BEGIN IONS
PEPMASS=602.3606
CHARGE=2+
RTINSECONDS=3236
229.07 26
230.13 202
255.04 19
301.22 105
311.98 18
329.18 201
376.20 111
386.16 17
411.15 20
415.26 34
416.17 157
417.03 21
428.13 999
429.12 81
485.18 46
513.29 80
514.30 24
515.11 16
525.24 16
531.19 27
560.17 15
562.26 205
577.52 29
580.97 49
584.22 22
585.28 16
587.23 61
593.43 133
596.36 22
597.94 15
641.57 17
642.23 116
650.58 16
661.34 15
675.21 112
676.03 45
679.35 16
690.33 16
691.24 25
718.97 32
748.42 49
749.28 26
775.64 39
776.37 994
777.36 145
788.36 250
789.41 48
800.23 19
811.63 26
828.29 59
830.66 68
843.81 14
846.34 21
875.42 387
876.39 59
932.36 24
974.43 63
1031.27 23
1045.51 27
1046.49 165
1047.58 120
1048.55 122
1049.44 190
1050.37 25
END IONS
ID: (+229.16)-QGNLGEK(+229.16) [60%]; or (+229.16)-VSPMSPK(+229.16) [10%]
The evidence is split between these peptides.
Marked peaks for the leading candidate: 329.18: y4-H2O(2+) | 376.20: y1 | 562.26: y3 | 593.43: precursor-H2O(2+) | 642.23: b4 | 675.21: y4 | 676.03: y4 M+1 | 828.29: b6 | 846.34: y6

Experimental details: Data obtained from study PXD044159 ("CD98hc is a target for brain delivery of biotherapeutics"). Species of origin: Homo sapiens. Cleavage enzyme: trypsin. Acquisition details: instrument Orbitrap Fusion, fragmentation CID. Fragment tolerance: 0.5 m/z.